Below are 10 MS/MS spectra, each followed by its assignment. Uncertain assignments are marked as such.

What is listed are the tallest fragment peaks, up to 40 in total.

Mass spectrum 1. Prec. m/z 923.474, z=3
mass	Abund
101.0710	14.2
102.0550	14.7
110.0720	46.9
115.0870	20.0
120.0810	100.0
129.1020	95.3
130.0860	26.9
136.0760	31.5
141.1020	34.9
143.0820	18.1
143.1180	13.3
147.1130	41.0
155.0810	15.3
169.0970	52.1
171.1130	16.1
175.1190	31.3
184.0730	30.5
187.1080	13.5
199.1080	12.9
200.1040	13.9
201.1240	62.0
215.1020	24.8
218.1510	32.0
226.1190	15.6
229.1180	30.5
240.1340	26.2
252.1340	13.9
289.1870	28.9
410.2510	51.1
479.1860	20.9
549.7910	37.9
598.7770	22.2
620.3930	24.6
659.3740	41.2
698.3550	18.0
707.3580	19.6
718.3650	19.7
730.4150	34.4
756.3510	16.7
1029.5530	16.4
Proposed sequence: RALS[Phospho]PLPEHDVSELLDAIAPTATAAK with an M+2 precursor [90%]
Mods: phosphorylation on S4 | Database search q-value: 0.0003 | Protein's organism: Neurospora crassa
Peak identities: {"imm. E": 102.06, "imm. H": 110.07, "internal-AA-CO": 115.09, "y_1-H2O+": 129.10, "y_1-NH3+": 130.09, "internal-AP-CO": 141.10, "internal-AA": 143.08, "y_1+": 147.11, "internal-AP": 169.10, "internal-PT-CO": 171.11, "y_4-NH3++": 187.11, "internal-PT": 199.11, "y_2-NH3+": 201.12, "internal-DV": 215.10, "y_2+": 218.15, "internal-LD": 229.12, "y_3+": 289.19, "b_4-H3PO4+": 410.25, "internal-PEHD": 479.19, "b_10-H3PO4++": 549.79, "b_10++": 598.78, "b_6-H3PO4+": 620.39, "y_7+": 659.37, "b_13-H3PO4++": 707.36, "b_6+": 718.37, "y_8+": 730.42, "b_13++": 756.35, "y_11+": 1029.55}

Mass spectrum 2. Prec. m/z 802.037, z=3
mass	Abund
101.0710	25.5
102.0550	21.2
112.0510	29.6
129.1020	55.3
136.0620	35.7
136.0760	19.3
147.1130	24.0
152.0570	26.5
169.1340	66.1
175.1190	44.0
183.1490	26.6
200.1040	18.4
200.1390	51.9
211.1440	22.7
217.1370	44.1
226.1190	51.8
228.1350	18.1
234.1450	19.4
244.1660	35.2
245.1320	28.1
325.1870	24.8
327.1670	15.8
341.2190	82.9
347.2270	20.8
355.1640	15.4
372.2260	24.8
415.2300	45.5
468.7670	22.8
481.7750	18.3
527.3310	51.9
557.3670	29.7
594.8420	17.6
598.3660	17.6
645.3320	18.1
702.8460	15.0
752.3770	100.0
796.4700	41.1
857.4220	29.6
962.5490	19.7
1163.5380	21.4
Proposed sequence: QAGLGTTASNTSGVT[Phospho]T[Phospho]PTAPAAIR with an M+1 precursor [25%]; else QAGLGTTASNTS[Phospho]GVTT[Phospho]PTAPAAIR with an M+1 precursor [15%]; else QAGLGTTASNTS[Phospho]GVT[Phospho]TPTAPAAIR with an M+1 precursor [10%]; else none of these [50%]
Positional isomers that this scan does not fully resolve.
Peak identities for the first candidate: {"a_1+": 101.07, "y_1+": 175.12, "b_2+": 200.10, "y_5+": 527.33, "y_6+": 598.37, "y_14-H3PO4++": 702.85, "y_8+": 796.47}

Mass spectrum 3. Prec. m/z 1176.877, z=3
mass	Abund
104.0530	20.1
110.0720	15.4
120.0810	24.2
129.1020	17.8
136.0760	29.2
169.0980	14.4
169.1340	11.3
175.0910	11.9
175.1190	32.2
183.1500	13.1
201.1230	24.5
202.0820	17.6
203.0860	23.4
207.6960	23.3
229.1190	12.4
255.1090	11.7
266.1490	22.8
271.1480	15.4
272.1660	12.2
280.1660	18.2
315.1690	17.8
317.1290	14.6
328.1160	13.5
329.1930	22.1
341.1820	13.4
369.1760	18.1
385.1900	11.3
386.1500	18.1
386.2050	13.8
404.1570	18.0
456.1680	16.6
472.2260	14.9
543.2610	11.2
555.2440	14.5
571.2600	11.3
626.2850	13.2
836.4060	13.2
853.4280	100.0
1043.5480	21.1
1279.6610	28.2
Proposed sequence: MANSLAPDDQVAVVTASDLHDPFLS[Phospho]PPGQNNAR with an M+1 precursor [50%]; else MANSLAPDDQ[Deamidated]VAVVTASDLHDPFLS[Phospho]PPGQNNAR [5%]; else none of these [45%]
The 1 Da shift has two readings: isotope or deamidation.
Peak identities for the first candidate: {"imm. M": 104.05, "imm. H": 110.07, "imm. F": 120.08, "internal-AP": 169.10, "a_2+": 175.09, "y_1+": 175.12, "internal-SL": 201.12, "internal-NS": 202.08, "b_2+": 203.09, "internal-DL": 229.12, "internal-NSL": 315.17, "b_3+": 317.13, "internal-PDD": 328.12, "b_4-H2O+": 386.15, "internal-ANSL": 386.21, "b_4+": 404.16, "internal-PDDQV": 555.24, "b_6-NH3+": 571.26, "y_8-NH3+": 836.41, "y_8+": 853.43, "y_12-H3PO4+": 1279.66}

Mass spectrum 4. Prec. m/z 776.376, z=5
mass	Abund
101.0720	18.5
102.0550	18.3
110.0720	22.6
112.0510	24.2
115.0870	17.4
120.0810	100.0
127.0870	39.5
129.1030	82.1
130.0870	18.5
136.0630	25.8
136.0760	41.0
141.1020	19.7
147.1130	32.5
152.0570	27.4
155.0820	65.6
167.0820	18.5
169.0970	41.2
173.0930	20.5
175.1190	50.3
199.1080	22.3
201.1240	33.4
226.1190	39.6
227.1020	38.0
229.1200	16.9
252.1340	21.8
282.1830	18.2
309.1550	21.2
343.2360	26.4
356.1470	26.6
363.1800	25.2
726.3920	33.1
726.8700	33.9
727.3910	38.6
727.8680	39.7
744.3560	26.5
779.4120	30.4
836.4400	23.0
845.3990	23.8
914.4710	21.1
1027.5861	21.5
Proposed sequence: ASDAS[Phospho]PEMEQVKGNELAIVPEESSIASPSSVDAKPVK with an M+1 precursor [50%]; else AS[Phospho]DASPEMEQVKGNELAIVPEESSIASPSSVDAKPVK with an M+1 precursor [5%]; else none of these [45%]
Positional isomers that this scan does not fully resolve.
Peak identities for the first candidate: {"imm. Q": 101.07, "imm. E": 102.06, "y_1-H2O+": 129.10, "y_1-NH3+": 130.09, "y_1+": 147.11, "y_3+": 343.24, "y_18++": 914.47, "y_10+": 1027.59}

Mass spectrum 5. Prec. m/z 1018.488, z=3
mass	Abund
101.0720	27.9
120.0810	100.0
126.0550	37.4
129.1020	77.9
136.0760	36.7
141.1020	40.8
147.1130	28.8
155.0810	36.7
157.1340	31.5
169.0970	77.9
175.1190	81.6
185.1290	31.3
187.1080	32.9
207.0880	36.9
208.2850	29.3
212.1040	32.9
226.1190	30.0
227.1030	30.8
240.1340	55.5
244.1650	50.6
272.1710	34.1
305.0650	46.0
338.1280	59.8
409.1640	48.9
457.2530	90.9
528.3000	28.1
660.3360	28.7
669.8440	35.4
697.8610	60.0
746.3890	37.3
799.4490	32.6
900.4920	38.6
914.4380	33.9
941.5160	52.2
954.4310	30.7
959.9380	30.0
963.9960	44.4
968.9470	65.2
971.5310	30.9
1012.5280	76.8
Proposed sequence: AIQN[Deamidated]GT[Phospho]PLS[Phospho]PTLAGISSPSQATSALAGPGAR with an M+1 precursor [15%]; else AIQNGT[Phospho]PLSPTLAGISS[Phospho]PSQATSALAGPGAR with an M+2 precursor [5%]; else AIQNGTPLS[Phospho]PTLAGISS[Phospho]PSQATSALAGPGAR with an M+2 precursor [5%]; else AIQNGT[Phospho]PLS[Phospho]PTLAGISSPSQATSALAGPGAR with an M+2 precursor [5%]; else none of these [70%]
Peak identities for the first candidate: {"imm. Q": 101.07, "a_2+": 157.13, "y_1+": 175.12, "b_2+": 185.13, "y_5+": 457.25, "y_9+": 799.45, "y_10+": 900.49, "y_11+": 971.53}

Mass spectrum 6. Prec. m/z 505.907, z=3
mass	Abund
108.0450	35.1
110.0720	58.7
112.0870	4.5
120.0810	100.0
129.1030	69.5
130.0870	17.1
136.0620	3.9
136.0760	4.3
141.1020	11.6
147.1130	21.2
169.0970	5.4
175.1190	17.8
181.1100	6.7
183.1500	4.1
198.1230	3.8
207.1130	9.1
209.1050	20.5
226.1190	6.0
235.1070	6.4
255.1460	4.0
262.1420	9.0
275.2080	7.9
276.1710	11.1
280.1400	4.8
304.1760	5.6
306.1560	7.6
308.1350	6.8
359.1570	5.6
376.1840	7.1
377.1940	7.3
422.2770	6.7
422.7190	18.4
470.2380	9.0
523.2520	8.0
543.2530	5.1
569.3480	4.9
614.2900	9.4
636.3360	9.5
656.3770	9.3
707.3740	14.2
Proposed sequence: SGSKS[Phospho]GGAFSFFKK with an M+1 precursor [40%]; else SGS[Phospho]KSGGAFSFFKK with an M+1 precursor [35%]; else S[Phospho]GSKSGGAFSFFKK with an M+1 precursor [25%]
Positional isomers that this scan does not fully resolve.
Protein's organism: Neurospora crassa
Peak identities for the first candidate: {"imm. F": 120.08, "y_1-H2O+": 129.10, "y_1-NH3+": 130.09, "y_1+": 147.11, "y_2+": 275.21, "y_3+": 422.28, "b_7-H3PO4+": 543.25, "y_4+": 569.35, "b_8-H3PO4+": 614.29, "y_5+": 656.38}

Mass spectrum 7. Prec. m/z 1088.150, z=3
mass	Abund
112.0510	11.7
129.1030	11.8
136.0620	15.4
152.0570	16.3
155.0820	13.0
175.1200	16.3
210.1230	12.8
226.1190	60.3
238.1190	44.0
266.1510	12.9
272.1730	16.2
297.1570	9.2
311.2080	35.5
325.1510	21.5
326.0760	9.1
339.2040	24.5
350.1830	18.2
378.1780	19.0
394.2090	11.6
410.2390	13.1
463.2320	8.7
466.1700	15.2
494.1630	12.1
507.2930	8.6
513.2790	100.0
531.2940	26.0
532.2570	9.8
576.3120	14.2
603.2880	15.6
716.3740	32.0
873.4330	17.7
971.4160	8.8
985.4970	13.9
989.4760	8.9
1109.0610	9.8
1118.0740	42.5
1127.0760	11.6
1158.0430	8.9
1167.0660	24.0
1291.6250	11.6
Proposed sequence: ASS[Phospho]PAPGAIPPAPVS[Phospho]PTSKPSYAPGHS[Phospho]PPGSR [35%]; else ASS[Phospho]PAPGAIPPAPVSPTS[Phospho]KPSYAPGHS[Phospho]PPGSR [30%]; else ASS[Phospho]PAPGAIPPAPVSPT[Phospho]SKPSYAPGHS[Phospho]PPGSR [5%]; else AS[Phospho]SPAPGAIPPAPVS[Phospho]PTSKPSYAPGHS[Phospho]PPGSR [5%]; else none of these [25%]
Positional isomers that this scan does not fully resolve.
Peak identities for the first candidate: {"y_1+": 175.12, "internal-APG": 226.12, "internal-PAP": 266.15, "internal-APGA": 297.16, "b_4-H3PO4+": 325.15, "b_3+": 326.08, "internal-PGAI": 339.20, "internal-PAPGA": 394.21, "a_5+": 466.17, "b_5+": 494.16, "internal-PAPGAI": 507.29, "y_5+": 513.28, "y_9-H3PO4+": 873.43, "y_9+": 971.42, "y_23-H3PO4++": 1167.07, "y_13-H3PO4+": 1291.63}

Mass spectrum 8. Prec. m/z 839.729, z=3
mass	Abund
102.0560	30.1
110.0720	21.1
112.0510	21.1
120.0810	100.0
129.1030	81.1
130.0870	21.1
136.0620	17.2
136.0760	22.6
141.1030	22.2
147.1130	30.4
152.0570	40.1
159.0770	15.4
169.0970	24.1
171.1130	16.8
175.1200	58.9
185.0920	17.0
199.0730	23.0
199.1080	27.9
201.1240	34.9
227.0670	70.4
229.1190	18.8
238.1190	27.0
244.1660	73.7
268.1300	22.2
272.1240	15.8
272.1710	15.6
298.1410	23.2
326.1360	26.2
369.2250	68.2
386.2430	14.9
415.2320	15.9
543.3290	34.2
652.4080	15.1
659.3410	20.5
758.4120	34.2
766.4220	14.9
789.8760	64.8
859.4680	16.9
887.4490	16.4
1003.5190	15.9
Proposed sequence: STTGASTTLIGT[Phospho]PMNGSTGGTPSLAR with an M+1 precursor [20%]; else STTGAS[Phospho]TTLIGTPMNGSTGGTPSLAR with an M+1 precursor [10%]; else S[Phospho]TTGASTTLIGTPMNGSTGGTPSLAR with an M+1 precursor [10%]; else none of these [60%]
Positional isomers that this scan does not fully resolve.
Peak identities for the first candidate: {"y_1+": 175.12, "b_3-H2O+": 272.12, "y_5++": 272.17, "y_5+": 543.33, "y_8+": 758.41, "y_9+": 859.47, "y_11+": 1003.52}

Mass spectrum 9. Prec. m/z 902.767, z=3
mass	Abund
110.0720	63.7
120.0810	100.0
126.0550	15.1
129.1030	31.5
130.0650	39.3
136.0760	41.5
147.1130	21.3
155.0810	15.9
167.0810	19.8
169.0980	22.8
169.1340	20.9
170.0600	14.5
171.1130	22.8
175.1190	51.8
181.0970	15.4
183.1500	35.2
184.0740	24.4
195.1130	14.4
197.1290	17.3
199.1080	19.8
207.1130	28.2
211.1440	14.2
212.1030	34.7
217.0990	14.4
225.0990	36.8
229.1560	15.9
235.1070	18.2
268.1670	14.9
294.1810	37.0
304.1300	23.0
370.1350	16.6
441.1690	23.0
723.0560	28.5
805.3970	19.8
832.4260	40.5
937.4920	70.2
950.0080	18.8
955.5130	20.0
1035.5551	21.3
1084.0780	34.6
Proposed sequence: ANS[Phospho]DAPPVPIPLGQQYSTMAAANRR with an M+1 precursor [90%]
Mods: phosphorylation on S3 | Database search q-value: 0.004 | Protein's organism: Neurospora crassa
Peak identities: {"imm. Y": 136.08, "y_1+": 175.12, "internal-PLG": 268.17, "internal-PPV": 294.18, "b_4-H3PO4+": 370.14, "b_5-H3PO4+": 441.17, "y_15++": 832.43, "y_17++": 937.49, "y_19++": 1035.56, "y_20++": 1084.08}

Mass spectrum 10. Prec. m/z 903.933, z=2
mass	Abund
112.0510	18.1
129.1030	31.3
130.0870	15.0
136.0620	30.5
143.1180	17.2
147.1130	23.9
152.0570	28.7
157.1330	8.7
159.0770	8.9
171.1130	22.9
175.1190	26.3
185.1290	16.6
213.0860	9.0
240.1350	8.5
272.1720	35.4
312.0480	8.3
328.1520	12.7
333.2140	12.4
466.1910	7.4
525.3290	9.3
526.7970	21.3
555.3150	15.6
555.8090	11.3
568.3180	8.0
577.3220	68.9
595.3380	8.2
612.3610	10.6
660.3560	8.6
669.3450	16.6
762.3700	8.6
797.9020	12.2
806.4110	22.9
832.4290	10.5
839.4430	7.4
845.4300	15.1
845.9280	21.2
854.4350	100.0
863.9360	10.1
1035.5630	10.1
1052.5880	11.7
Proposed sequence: LAADS[Phospho]DTPTELSPRPR with an M+1 precursor [60%]; else LAADSDT[Phospho]PTELSPRPR with an M+1 precursor [30%]
Positional isomers that this scan does not fully resolve.
Protein's organism: Neurospora crassa
Peak identities for the first candidate: {"a_2+": 157.13, "y_1+": 175.12, "b_2+": 185.13, "y_2+": 272.17, "internal-PTE": 328.15, "y_4+": 525.33, "y_9++": 526.80, "y_10-H2O++": 568.32, "y_10++": 577.32, "y_5-NH3+": 595.34, "y_5+": 612.36, "y_12-H3PO4++": 669.35, "y_14-H3PO4++": 762.37, "y_15-H3PO4++": 797.90, "precursor-H3PO4++": 854.44, "y_9-NH3+": 1035.56, "y_9+": 1052.59}

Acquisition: organism=Neurospora crassa. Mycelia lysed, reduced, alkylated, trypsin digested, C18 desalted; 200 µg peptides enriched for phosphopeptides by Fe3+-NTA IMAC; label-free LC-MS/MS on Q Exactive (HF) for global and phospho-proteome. Digestion of the proteins employed trypsin.